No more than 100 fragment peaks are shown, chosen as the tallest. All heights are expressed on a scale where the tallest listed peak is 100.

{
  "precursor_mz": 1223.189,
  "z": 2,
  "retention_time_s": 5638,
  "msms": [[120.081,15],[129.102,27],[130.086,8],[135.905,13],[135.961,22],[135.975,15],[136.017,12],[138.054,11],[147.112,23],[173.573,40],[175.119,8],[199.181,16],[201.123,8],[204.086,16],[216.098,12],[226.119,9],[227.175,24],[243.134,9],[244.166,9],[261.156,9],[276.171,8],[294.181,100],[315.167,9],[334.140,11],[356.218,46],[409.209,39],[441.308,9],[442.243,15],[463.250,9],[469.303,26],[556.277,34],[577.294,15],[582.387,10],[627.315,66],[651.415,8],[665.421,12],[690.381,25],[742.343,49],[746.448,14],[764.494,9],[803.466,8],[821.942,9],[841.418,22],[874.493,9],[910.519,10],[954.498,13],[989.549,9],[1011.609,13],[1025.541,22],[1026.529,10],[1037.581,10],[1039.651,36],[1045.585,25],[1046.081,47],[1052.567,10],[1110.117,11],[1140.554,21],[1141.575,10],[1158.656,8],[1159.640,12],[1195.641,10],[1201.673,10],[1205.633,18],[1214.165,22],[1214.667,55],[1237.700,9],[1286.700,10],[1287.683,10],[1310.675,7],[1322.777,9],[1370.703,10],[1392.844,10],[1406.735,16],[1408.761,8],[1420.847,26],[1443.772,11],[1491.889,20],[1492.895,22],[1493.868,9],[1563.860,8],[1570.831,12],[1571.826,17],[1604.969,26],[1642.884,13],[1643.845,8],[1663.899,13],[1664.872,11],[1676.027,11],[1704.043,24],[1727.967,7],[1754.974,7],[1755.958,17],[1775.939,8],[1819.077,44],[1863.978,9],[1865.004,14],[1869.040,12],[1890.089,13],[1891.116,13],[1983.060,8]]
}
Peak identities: [(147.112, "y1"), (294.181, "y2"), (409.209, "y3"), (556.277, "y4"), (627.315, "y5"), (742.343, "y6"), (841.418, "y7"), (954.498, "y8"), (1025.541, "y9"), (1195.641, "y11"), (1406.735, "y13"), (1663.899, "y15"), (1863.978, "y17"), (1045.585, "y19²⁺"), (1110.117, "y20²⁺"), (227.175, "b2"), (356.218, "b3"), (469.303, "b4"), (582.387, "b5"), (1039.651, "b9"), (1420.847, "b13"), (1491.889, "b14"), (746.448, "b14²⁺"), (1604.969, "b15"), (1704.043, "b16"), (1819.077, "b17"), (1890.089, "b18"), (129.102, "y1-H2O"), (130.086, "y1-NH3"), (276.171, "y2-H2O"), (665.421, "b6-H2O"), (764.494, "b7-H2O"), (199.181, "a2"), (441.308, "a4"), (1214.667, "parent-NH3²⁺"), (201.123, "internal-TV"), (243.134, "internal-LE"), (334.140, "internal-DAF"), (120.081, "immonium F"), (1046.081, "y19²⁺ iso1"), (1492.895, "b14 iso1")]
Sequences that fit: {"ILELLTVTRPNAVALVDAFDFK": "firm, 99%"}
Modifications: none
Elemental formula: C114H185N27O32
Calculated mass: 2444.3679 Da
Explained intensity: 59%
Backbone bonds with an ion: 16 of 21
Likely also present: GRLDVLVNNAYAGVQAILNTTNK/2 at m/z 1222.67, with y2 261.156, b4 442.243, y4 463.250, y5 577.294, y6 690.381, y7 803.466, y11 1158.656, b15 1570.831

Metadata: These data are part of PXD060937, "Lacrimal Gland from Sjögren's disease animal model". Source organism: Mus musculus. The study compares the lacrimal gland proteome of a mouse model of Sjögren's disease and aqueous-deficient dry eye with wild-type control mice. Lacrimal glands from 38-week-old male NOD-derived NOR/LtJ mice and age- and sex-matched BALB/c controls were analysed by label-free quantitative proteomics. The sample: material: lacrimal gland; strain: BALB/c; health: healthy control; time: 38 weeks of age; extract: urea lysate, S-Trap tryptic digest. Protease used: trypsin. Spectra were recorded on Orbitrap Fusion ETD using HCD fragmentation.